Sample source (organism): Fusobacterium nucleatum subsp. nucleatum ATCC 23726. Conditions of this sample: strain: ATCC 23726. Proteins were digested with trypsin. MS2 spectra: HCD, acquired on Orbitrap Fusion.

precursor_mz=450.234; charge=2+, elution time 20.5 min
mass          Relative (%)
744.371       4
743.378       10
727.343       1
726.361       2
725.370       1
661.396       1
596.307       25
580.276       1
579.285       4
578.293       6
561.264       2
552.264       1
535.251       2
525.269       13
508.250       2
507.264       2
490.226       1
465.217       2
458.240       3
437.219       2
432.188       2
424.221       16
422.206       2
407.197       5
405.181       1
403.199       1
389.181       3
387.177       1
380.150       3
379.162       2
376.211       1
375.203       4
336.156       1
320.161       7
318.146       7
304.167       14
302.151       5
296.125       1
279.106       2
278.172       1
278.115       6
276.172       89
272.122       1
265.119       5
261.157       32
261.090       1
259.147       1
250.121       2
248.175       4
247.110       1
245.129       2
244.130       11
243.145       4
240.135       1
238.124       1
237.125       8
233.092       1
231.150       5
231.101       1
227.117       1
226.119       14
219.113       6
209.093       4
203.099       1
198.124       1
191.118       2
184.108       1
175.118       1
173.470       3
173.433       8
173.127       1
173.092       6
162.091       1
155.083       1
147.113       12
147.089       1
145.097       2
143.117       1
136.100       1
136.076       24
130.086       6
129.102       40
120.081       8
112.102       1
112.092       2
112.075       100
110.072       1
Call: K[+27.9949]FATYNK
Confidence: 0.90
Monoisotopic mass: 898.4549 Da; Bonds covered: 6 of 6; Protein match: Major outer membrane protein (HMPREF0397_1003, D5RCR8); Position in protein: 250-256; Species: Fusobacterium nucleatum; Measured neutral mass: 898.453 Da
Marked peaks:
147.113	y(1) +K
261.157	y(2) +N
424.221	y(3) +Y
525.269	y(4) +T
596.307	y(5) +A
743.378	y(6) +F
304.167	b(2) +K[+27.9949]F
375.203	b(3) +A
320.161	b(5) 2+ +TY
130.086	y(1)-NH3
243.145	y(2)-H2O
244.130	y(2)-NH3
407.197	y(3)-NH3
578.293	y(5)-H2O
579.285	y(5)-NH3
725.370	y(6)-H2O
458.240	b(4)-H2O
129.102	a(1)
276.172	a(2)
145.097	int. AT-CO
155.083	int. AT-H2O
173.092	int. AT
191.118	int. FA-CO
219.113	int. FA
237.125	int. TY-CO
247.110	int. TY-H2O
250.121	int. YN-CO
265.119	int. TY
278.115	int. YN
318.146	int. ATY-H2O
336.156	int. ATY
379.162	int. TYN
120.081	imm F
136.076	imm Y